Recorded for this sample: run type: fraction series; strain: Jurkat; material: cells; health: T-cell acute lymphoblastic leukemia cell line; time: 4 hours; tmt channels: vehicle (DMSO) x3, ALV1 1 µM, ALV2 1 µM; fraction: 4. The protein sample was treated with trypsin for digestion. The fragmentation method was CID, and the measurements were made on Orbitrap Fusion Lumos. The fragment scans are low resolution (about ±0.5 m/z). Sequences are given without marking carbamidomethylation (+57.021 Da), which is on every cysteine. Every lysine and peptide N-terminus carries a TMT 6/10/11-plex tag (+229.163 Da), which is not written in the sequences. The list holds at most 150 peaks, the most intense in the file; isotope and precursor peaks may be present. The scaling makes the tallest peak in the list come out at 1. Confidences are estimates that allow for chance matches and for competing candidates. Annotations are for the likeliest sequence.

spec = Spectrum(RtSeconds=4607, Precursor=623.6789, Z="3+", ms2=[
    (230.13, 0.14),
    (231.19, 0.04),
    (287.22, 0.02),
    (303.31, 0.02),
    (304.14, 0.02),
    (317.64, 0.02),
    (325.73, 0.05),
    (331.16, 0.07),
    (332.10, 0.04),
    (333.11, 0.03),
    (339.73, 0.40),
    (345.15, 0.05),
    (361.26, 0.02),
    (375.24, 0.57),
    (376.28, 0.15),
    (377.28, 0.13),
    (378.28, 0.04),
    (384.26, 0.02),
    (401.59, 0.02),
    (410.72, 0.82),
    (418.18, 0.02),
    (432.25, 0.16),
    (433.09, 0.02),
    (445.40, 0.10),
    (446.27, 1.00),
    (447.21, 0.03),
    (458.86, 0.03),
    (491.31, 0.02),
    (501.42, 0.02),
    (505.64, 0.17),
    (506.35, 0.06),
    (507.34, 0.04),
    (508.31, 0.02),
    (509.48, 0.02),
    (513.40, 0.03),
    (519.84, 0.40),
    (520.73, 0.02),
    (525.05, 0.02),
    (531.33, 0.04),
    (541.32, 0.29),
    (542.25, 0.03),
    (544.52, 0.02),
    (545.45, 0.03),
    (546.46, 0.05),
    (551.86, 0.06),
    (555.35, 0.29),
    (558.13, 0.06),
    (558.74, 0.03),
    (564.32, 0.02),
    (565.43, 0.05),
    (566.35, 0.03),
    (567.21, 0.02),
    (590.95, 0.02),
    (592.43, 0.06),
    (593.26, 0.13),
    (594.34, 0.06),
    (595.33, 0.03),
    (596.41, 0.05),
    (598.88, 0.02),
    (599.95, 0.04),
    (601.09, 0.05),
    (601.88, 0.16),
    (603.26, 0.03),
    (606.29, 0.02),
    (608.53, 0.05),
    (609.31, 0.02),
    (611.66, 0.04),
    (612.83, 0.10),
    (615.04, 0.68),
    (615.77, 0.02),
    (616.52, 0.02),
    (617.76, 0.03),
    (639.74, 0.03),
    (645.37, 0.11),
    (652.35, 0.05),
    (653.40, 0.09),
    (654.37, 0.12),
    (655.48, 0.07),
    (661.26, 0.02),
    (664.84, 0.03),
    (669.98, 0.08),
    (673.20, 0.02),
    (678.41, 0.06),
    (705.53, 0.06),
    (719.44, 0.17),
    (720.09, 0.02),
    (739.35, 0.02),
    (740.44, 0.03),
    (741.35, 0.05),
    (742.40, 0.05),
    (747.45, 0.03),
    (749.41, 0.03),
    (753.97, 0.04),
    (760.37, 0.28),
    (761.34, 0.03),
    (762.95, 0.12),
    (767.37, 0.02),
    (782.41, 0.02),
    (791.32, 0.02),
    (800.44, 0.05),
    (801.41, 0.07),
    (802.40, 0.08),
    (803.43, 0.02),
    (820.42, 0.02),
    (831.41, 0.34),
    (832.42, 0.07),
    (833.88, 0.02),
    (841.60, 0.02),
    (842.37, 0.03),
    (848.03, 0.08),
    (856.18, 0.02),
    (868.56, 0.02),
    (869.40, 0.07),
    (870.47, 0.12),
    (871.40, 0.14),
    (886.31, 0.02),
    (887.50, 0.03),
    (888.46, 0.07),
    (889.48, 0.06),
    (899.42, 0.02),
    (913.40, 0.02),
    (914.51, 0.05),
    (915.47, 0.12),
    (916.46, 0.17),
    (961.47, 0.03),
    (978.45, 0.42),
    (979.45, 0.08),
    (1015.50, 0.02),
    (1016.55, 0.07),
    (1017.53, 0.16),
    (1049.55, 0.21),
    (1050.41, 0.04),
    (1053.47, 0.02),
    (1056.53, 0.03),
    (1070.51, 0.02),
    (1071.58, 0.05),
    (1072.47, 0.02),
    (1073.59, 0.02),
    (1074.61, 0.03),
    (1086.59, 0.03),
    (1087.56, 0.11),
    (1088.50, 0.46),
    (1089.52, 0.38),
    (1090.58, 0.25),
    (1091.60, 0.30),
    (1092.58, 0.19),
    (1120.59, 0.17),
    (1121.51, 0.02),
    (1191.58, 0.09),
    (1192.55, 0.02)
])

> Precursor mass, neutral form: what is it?
1868.015 Da, where the mass equals 3 times (m/z − 1.00728).

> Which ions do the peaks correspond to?
345.15 is y3 +GLR, 432.25 is y4 +S, 531.33 is y5 +V, 645.37 is y6 +N, 760.37 is y7 +D, 831.41 is y8 +A, 978.45 is y9 +F, 1049.55 is y10 +A, 1120.59 is y11 +A, 1191.58 is y12 +A, 664.84 is y13++ +H, 331.16 is b1 +T, 541.32 is b3 +PL, 678.41 is b4 +H, 339.73 is b4++, 749.41 is b5 +A, 375.24 is b5++, 820.42 is b6 +A, 410.72 is b6++, 446.27 is b7++ +A, 519.84 is b8++ +F, 555.35 is b9++ +A, 612.83 is b10++ +D, 719.44 is b12++ +NV, 762.95 is b13++ +S, 802.40 is b6-H2O, 1091.60 is b9-H2O, 433.09 is y4 isotope, 542.25 is b3 isotope, 761.34 is y7 isotope, 803.43 is b6-H2O isotope, 832.42 is y8 isotope, 979.45 is y9 isotope, 1050.41 is y10 isotope, 1092.58 is b9-H2O isotope, 1121.51 is y11 isotope, 1192.55 is y12 isotope

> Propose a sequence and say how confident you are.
{"TPLHAAAFADNVSGLR": "confident, 99%"}

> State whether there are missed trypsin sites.
Zero missed sites.